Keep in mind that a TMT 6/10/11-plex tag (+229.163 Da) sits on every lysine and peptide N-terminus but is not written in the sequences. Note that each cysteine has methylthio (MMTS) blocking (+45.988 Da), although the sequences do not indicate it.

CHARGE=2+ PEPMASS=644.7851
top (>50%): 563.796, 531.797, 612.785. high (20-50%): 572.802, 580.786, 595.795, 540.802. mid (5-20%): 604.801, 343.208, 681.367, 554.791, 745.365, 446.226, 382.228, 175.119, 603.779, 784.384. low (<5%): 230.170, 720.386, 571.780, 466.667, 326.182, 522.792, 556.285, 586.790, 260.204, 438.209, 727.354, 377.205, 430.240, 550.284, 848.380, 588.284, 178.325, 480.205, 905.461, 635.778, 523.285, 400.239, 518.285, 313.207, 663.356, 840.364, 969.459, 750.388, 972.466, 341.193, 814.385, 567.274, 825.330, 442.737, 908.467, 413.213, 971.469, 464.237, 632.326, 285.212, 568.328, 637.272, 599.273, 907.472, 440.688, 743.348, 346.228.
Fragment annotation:
612.785 precursor-CH4SO^2+
595.795 precursor-H3PO4^2+
343.208 y3
681.367 y7-CH4SO
745.365 y7
446.226 b2-H3PO4
175.119 y1
230.170 cleaved tag
326.182 y3-NH3
727.354 y7-H2O
377.205 b1
430.240 y4
848.380 b6-H3PO4
480.205 b2-CH4SO
635.778 precursor-H2O^2+
814.385 y8-H3PO4
413.213 y4-NH3
Proposed sequence: M(ox)S(ph)PAM(ox)SPAR
Estimated probability: 0.50
Lower-ranked matches: M(ox)SPAM(ox)S(ph)PAR (0.45)
The peaks do not settle the modification site.
Source protein: Titin (Ttn, A2ASS6); Protein positions: 1419-1427; Protein's organism: Mus musculus; Measured neutral mass: 1287.556 Da

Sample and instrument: The sample was taken from Mus musculus. Protease used: trypsin. The mass spectrometer was Orbitrap Fusion Lumos.